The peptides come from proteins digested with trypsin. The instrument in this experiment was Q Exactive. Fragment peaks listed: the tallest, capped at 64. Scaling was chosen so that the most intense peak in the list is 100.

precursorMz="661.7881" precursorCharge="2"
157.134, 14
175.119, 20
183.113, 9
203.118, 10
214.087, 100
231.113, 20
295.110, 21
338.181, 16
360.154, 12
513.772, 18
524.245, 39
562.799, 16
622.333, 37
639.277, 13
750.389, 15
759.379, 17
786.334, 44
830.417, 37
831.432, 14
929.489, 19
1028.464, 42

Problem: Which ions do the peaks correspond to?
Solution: 175.119 y1 | 338.181 y2 | 524.245 y4 | 639.277 y5 | 786.334 y6 | 1028.464 y8 | 295.110 b2 | 231.113 b2-64 | 360.154 b3-64

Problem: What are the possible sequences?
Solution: FM[+15.9949]ELFDGEYR
Conf.: high, 99%
Alternatives: n/a

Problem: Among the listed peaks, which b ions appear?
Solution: b2.

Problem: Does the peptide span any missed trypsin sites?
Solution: No site was missed.